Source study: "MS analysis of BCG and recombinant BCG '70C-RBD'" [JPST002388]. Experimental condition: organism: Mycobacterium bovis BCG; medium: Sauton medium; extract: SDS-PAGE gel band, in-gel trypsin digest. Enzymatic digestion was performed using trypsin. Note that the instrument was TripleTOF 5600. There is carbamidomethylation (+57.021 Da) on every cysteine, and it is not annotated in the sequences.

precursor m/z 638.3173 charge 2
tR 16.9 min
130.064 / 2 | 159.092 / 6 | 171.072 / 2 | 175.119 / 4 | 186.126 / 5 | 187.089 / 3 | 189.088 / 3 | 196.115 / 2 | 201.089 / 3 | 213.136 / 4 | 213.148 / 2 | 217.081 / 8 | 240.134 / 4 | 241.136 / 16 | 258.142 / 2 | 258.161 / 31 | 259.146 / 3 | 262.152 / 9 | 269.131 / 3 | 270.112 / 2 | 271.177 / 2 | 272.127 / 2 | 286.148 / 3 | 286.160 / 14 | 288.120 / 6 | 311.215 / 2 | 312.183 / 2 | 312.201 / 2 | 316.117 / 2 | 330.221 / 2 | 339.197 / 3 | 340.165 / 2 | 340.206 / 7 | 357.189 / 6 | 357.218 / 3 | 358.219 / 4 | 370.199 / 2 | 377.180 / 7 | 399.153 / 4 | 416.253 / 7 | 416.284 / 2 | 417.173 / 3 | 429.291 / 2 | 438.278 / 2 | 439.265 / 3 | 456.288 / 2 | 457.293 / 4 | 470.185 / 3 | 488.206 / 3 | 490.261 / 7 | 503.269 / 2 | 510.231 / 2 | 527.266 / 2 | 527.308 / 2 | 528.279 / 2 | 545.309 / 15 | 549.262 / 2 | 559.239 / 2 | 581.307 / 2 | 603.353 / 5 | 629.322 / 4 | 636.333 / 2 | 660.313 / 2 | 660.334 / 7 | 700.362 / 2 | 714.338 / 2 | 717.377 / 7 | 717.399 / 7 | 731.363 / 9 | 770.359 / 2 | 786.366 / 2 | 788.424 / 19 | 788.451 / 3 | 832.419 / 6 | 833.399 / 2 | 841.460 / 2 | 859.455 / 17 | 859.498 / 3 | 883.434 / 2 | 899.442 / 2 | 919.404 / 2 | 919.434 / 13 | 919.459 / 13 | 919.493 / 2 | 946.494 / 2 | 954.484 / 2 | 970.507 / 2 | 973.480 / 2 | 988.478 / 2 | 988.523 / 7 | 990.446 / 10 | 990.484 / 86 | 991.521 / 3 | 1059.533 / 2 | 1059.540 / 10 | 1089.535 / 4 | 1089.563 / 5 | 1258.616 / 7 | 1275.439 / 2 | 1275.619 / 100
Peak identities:
y1 175.119
y4 416.253
y5 545.309
y6 660.334
y8 832.419
y9 919.459
y10 990.484
y11 1089.563
b2 286.160
b3 357.189
b7 731.363
y2-NH3 271.177
y5-H2O 527.308
y5-NH3 528.279
y7-NH3 714.338
y10-NH3 973.480
b5-H2O 527.266
a2 258.161
parent-H2O++ 629.322
int. VAS-H2O 240.134
int. VAS 258.142
int. TAD-H2O 270.112
int. TAD 288.120
int. ADE 316.117
imm(W) 159.092
Proposed peptide: WVASTADEGALR [secure]
Modified residues: none | Chemical formula: C55H86N16O19 | Bonds covered: 8 of 11